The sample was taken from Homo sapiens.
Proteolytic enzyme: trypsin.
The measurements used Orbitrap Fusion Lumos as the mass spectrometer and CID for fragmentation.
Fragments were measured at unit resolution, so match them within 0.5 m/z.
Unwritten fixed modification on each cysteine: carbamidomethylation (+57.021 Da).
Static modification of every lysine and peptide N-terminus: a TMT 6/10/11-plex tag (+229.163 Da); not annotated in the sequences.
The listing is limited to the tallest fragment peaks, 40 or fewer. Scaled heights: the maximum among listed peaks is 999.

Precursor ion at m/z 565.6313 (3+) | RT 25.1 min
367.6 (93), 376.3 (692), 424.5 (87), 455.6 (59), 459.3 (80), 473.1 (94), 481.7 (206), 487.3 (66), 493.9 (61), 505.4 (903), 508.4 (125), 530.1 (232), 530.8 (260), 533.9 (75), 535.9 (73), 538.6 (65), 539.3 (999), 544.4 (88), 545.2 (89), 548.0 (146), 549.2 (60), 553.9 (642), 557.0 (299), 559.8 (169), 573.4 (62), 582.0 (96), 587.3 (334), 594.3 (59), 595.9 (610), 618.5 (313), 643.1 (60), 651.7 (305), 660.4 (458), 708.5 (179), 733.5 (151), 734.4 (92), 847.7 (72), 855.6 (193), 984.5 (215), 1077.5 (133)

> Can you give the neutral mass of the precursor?
Result 1693.872 Da; calc: (m/z − 1.00728) × 3.

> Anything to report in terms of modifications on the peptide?
Yes, it carries oxidation on M4.

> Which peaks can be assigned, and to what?
* 376.3 = y1
* 505.4 = y2
* 618.5 = y3
* 733.5 = y4
* 847.7 = y5
* 424.5 = y5++
* 459.3 = b2
* 587.3 = b3
* 1077.5 = b7
* 539.3 = b7++
* 595.9 = b8++
* 660.4 = b9++
* 487.3 = y2-H2O
* 481.7 = b6++ or y6++
* 559.8 = parent-H2O+++

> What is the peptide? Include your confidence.
TQQM[Oxidation]NNDLEK [99%]

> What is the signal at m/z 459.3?
The ion b2 gives the peak at m/z 459.3; it corresponds to the first 2 residues (TQ), charge 1+.